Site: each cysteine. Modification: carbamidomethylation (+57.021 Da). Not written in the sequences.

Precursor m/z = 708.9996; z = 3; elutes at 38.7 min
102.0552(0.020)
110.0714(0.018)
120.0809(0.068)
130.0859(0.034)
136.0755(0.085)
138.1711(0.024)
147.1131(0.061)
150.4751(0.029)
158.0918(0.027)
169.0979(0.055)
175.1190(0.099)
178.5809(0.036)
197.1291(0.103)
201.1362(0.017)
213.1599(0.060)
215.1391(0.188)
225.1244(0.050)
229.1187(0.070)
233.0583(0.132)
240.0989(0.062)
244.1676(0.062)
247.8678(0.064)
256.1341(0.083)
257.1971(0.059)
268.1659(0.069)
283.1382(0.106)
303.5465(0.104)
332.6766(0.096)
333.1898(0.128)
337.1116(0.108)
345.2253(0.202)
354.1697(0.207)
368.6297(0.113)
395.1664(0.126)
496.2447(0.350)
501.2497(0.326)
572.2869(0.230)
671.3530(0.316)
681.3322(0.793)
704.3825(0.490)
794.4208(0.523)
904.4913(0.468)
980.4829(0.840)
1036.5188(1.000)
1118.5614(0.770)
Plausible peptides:
  ELEVEVENM[+15.9949]GGQLNAYTGR	90%
Calculated mass: 2123.9793 Da; Precursor mass error: -1.1 ppm; Intensity explained: 39%; Cleavages seen: 6 of 18; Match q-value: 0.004; Protein: mitochondrial processing peptidase (CHLRE_12g523850v5, A8J5P7); Protein positions: 120-138; Observed mass: 2123.977 Da; Order not fixed by the main ion series: E1-M9, G10-Q12, N14-A15, T17-G18
Assignments: 1036.5188 (y_10), 681.3322 (y_6), 794.4208 (y_7), 496.2447 (y_4), 354.1697 (b_3-H2O), 215.1391 (a_2), 333.1898 (y_3), 175.1190 (y_1), 136.0755 (imm. Y), 225.1244 (b_2-H2O), 158.0918 (y_1-NH3), 102.0552 (a_1)

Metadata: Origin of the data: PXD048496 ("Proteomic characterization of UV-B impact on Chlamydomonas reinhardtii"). The specimen is from Chlamydomonas reinhardtii. Sample conditions: material: cells, membrane-enriched pellet; treatment: UV-B; time: 16 h; medium: High Salt Medium. Proteolysis was carried out with trypsin. The data come from Q Exactive HF.